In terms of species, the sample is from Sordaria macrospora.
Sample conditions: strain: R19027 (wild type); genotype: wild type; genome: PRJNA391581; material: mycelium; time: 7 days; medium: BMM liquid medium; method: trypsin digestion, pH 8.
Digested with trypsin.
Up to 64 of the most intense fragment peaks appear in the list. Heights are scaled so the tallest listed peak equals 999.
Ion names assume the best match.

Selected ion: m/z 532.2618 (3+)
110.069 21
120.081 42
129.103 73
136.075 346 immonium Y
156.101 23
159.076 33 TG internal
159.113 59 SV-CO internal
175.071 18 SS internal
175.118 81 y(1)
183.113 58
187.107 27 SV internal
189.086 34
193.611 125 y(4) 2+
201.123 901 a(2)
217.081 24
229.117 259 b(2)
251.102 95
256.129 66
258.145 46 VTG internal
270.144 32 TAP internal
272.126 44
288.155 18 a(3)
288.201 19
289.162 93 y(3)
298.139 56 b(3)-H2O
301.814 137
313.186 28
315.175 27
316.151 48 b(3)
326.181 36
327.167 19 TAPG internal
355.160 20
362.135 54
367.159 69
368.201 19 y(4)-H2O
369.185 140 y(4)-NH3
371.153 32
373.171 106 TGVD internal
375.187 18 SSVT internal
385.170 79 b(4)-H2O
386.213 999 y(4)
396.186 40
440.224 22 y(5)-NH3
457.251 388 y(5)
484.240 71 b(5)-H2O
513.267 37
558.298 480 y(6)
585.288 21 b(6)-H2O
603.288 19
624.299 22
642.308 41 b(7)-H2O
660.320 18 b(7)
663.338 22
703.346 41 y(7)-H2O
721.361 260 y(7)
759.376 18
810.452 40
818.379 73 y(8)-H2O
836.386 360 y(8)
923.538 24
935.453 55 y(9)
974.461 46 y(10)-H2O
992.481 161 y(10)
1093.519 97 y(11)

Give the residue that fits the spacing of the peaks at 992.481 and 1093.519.
The observed gap, 101.038, agrees with the residue mass of threonine (T), 101.048.

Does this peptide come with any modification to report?
Modifications to report: none.

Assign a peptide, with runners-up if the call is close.
#1 DLSSVTGVDYTAPGGR [0.99]

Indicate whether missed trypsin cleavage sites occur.
None.